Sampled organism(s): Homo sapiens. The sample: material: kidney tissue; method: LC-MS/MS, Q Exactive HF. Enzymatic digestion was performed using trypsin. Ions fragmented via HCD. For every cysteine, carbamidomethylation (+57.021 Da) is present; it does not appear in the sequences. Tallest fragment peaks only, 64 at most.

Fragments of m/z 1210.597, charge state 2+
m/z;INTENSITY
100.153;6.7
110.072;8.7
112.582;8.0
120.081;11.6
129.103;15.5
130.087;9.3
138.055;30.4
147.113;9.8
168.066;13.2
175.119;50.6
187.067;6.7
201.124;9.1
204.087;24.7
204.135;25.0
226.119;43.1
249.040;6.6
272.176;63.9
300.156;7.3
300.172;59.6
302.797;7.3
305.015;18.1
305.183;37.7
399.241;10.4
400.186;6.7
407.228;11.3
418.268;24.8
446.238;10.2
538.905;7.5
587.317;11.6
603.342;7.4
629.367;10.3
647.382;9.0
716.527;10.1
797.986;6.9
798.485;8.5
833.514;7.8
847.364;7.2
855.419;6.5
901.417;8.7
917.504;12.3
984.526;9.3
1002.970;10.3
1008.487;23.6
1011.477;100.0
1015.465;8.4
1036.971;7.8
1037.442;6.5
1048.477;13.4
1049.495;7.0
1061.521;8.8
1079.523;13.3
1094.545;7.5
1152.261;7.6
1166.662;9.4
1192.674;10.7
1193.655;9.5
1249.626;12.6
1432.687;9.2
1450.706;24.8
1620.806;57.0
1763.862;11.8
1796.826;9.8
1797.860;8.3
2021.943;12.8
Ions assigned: 147.113 = y(1) +K | 204.135 = y(2) +G | 305.183 = y(3) +T | 418.268 = y(4) +L | 1008.487 = y(9) | 1079.523 = y(10) +A | 1249.626 = y(12) +GL | 1450.706 = y(14) +SN | 1796.826 = y(18) | 2021.943 = y(20) +PQ | 1011.477 = y(20)(2+) | 300.172 = b(2) +WI | 399.241 = b(3) +V | 129.103 = y(1)-18 | 130.087 = y(1)-17 | 1061.521 = y(10)-18 | 1432.687 = y(14)-18 | 1002.970 = y(20)-17(2+) | 272.176 = a(2) | 226.119 = PQ internal
Proposed peptide: WIVPQSGAMSNGLAGCEMLLTGK
Certainty: firm, 99%
Calculated mass: 2419.1698 Da
Explained intensity: 50%
Bonds covered: 11 of 22
Source protein: Band 4.1-like protein 5 (EPB41L5, Q9HCM4)
Protein positions: 665-687
Species: Homo sapiens
Precursor neutral mass: 2419.179 Da